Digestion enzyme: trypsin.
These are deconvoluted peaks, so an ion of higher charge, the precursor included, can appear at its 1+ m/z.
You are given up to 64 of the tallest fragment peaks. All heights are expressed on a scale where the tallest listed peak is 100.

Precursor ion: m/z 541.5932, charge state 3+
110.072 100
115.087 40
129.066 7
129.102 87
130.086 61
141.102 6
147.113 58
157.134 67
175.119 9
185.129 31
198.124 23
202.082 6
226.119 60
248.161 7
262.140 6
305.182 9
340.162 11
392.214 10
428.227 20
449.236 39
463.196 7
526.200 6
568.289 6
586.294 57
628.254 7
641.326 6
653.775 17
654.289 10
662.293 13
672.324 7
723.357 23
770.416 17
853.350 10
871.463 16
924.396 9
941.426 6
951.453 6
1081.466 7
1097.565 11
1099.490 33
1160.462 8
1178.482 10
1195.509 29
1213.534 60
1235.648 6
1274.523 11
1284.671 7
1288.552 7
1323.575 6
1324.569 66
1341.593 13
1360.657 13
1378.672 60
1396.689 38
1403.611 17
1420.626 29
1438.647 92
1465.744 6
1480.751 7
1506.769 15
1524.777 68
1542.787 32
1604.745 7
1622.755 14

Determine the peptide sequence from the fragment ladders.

The precursor's neutral mass is 1621.758 Da, given m/z 541.5932 and charge 3+.

From the C-terminus, the y series, with water plus one proton (19.018) as its origin:
y1 147.113: +128.095 = K
y2 248.161: +101.048 = T
y3 305.182: +57.021 = G
y4 392.214: +87.032 = S
y5 449.236: +57.022 = G
y6 586.294: +137.058 = H
y7 723.357: +137.063 = H
y(n) 941.426: +218.069 = tentatively A + M(+15.99), or M + S, order unknown
y(n) 1099.490: +158.064 = tentatively A + S, or G + T, order unknown
y(n) 1213.534: +114.044 = N
y(n) 1341.593: +128.059 = Q
y(n) 1438.647: +97.054 = P
From the last y ion up to MH+: 184.12 = tentatively A + L/I, order unknown

These singly charged ions give only part of the sequence: <gap 184.12>PQN<gap 158.064><gap 218.069>HHGSGTK.

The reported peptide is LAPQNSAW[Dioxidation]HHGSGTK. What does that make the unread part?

184.12 = LA (calculated 184.121)
158.064 = SA (calculated 158.069)
218.069 = W[Dioxidation] (calculated 218.069)
The peptide's calculated mass is 1621.760 Da.

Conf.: fairly high
Fragment annotation: 110.072 [H immonium] | 129.102 [y1-H2O] | 130.086 [y1-NH3] | 147.113 [y1] | 157.134 [a2] | 185.129 [b2] | 198.124 [internal-PQ-CO] | 202.082 [internal-NS] | 226.119 [internal-PQ] | 248.161 [y2] | 305.182 [y3] | 340.162 [internal-PQN] | 392.214 [y4] | 449.236 [y5] | 568.289 [y6-H2O] | 586.294 [y6] | 662.293 [y12-H2O^2] | 723.357 [y7] | 924.396 [y8-NH3] | 941.426 [y8] | 1099.490 [y10] | 1213.534 [y11] | 1323.575 [y12-H2O] | 1324.569 [y12-NH3] | 1341.593 [y12] | 1420.626 [y13-H2O] | 1438.647 [y13]